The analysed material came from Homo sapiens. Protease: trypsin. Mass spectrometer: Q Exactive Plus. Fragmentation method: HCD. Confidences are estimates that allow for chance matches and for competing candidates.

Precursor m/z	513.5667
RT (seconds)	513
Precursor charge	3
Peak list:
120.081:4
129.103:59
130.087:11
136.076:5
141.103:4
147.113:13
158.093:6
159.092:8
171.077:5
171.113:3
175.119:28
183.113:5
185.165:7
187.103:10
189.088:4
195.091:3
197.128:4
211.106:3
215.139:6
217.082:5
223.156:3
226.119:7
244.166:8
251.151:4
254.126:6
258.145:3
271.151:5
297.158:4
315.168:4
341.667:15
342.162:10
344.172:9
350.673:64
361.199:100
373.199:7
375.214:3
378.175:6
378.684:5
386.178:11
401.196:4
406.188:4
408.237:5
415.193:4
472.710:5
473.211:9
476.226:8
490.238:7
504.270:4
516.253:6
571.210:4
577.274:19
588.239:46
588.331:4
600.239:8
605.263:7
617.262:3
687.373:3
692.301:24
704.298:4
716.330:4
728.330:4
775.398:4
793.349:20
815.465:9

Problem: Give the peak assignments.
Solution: [(120.081, "imm F"), (129.103, "y1-18"), (130.087, "y1-17"), (147.113, "y1"), (344.172, "b3-17"), (361.199, "b3"), (415.193, "y7-18^2+"), (472.710, "y8-18^2+"), (473.211, "b4-17"), (490.238, "b4"), (577.274, "b5"), (692.301, "b6"), (728.330, "y6-18"), (793.349, "b7")]

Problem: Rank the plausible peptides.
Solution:
- RFGESDTENQNNK [very high, 99%]

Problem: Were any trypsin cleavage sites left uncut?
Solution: 1, C-terminal to R1.